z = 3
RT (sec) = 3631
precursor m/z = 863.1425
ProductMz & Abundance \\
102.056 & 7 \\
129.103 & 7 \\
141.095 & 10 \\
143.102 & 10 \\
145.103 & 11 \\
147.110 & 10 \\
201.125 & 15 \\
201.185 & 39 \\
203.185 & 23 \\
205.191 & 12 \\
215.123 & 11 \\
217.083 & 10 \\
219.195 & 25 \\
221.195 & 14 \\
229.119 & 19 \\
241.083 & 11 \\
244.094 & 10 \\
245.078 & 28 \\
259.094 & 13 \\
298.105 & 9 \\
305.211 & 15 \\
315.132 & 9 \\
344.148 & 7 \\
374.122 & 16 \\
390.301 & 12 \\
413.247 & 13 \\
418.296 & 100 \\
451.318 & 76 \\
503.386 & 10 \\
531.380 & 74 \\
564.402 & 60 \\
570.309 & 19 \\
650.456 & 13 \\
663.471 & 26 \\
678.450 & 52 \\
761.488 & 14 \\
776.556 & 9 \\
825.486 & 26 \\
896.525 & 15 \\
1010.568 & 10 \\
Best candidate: (itraq8)-LLFM(ox)ANEADLDEELVIK(itraq8)
Probability: 99%
Not ruled out: none
Modified residues: an iTRAQ 8-plex tag on the N-terminus, oxidation on M4 and an iTRAQ 8-plex tag on K17 | Chemical formula: C102[13C]14H191N25[15N]2O36S | Error: -0.8 ppm | Explained intensity: 76% | Bond coverage: 10 of 16 | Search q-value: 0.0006 | Protein match: Translation initiation factor eIF2B subunit gamma (Eif2b3, P70541) | Residues: 167-183 | Observed mass: 2586.406 Da
Ion assignments: 102.056 = Imm-E | 201.125 = int. DL-CO | 217.083 = int. DE-CO | 229.119 = int. DL | 241.083 = int. EE-H2O | 244.094 = int. NE | 245.078 = int. DE | 259.094 = int. EE | 305.211 = tag ion | 315.132 = int. ANE | 344.148 = int. DLD | 374.122 = int. DEE | 390.301 = a1 | 418.296 = b1 | 451.318 = y1 | 503.386 = a2 | 531.380 = b2 | 564.402 = y2 | 650.456 = a3 | 663.471 = y3 | 678.450 = b3 | 761.488 = b4-CH4SO | 776.556 = y4 | 825.486 = b4 | 896.525 = b5 | 1010.568 = b6

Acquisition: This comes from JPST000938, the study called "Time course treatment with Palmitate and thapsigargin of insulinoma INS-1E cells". The material is from Rattus rattus. Sample conditions: material: INS-1E insulinoma cells; strain: INS-1E. The peptides result from digestion with trypsin. Mass spectrometer: LTQ Orbitrap Velos. Fragmentation method: HCD.